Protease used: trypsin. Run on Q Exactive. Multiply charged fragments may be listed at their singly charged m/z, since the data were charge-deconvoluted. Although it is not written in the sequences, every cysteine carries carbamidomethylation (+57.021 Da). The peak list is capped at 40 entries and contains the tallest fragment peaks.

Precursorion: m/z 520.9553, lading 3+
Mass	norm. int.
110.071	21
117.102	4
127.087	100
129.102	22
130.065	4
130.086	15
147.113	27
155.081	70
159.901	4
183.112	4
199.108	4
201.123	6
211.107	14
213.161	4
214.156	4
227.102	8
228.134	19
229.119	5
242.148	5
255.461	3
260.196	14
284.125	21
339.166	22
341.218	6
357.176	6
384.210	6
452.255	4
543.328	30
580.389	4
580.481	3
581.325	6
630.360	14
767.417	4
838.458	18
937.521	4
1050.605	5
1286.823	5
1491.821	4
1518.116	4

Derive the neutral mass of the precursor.
That works out to 1559.844 Da: (m/z − 1.00728) × 3.

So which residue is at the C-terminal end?
Residue: lysine (K).

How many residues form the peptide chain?
Number of residues: 14.

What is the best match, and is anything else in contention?
GPEVQLVAHSPWLK (confidence 0.99)

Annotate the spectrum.
mz,ion
127.087,a2
155.081,b2
543.328,y4
147.113,y1
129.102,y1-H2O
339.166,int EVQ-H2O
284.125,b3
110.071,Imm-H
228.134,int VQ
838.458,y7
130.086,y1-NH3
630.360,y5
211.107,int EV-H2O
260.196,y2
227.102,int PE
384.210,y6²⁺
341.218,int VQL
581.325,y10-NH3²⁺
201.123,int EV-CO
357.176,int EVQ
229.119,int EV
242.148,int QL
1050.605,y9
937.521,y8
199.108,int PE-CO
767.417,y6
214.156,int QL-CO
213.161,int LV

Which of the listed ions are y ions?
y1, y2, y4, y5, y6, y7, y8 and y9.

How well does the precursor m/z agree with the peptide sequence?
The theoretical m/z is 520.9559, which gives an error of -1.2 ppm.

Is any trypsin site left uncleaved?
None were missed.

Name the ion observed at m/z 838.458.
The peak at m/z 838.458 is y7: the last 7 residues (AHSPWLK), charge 1+.